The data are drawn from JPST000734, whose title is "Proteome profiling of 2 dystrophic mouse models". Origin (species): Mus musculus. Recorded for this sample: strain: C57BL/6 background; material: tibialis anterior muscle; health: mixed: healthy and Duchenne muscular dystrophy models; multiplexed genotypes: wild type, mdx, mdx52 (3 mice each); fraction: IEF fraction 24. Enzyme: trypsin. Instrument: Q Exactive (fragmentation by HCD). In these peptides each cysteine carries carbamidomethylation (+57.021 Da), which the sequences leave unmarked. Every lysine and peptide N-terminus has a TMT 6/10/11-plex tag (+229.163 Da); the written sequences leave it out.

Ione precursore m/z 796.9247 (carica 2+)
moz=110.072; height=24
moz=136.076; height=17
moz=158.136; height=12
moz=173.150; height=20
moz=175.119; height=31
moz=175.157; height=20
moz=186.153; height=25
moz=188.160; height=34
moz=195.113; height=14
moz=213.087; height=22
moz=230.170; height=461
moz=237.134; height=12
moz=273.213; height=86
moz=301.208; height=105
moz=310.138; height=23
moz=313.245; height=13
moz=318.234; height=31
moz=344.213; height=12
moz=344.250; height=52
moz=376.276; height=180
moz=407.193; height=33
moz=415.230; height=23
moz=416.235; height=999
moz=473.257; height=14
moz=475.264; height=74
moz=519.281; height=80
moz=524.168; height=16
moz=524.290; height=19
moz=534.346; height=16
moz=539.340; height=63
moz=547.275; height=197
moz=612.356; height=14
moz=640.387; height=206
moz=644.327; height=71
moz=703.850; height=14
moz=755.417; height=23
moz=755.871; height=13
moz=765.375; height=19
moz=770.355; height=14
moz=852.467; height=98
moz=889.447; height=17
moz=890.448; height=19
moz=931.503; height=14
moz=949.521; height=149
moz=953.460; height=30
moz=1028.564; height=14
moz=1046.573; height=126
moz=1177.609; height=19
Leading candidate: ADMPPPDTYK (99%)
Modified residues: only the fixed ones
Precursor mass error: +1.7 ppm
Share of listed intensity explained: 87%
Source protein: Titin (Ttn, A2ASS6)
Position in protein: 885-894
Stretches of unproven order: none
Peak labels:
immonium Y: 136.08
internal PP: 195.11
internal PD: 213.09
cleaved tag: 230.17
a1: 273.21
b1: 301.21
internal PPD: 310.14
y1: 376.28
internal PPPD: 407.19
b2: 416.24
y6++: 475.26
a3: 519.28
y2: 539.34
b3: 547.28
y3: 640.39
b4: 644.33
y4: 755.42
y5: 852.47
y6-H2O: 931.50
y6: 949.52
b7: 953.46
y7-H2O: 1028.56
y7: 1046.57
y8: 1177.61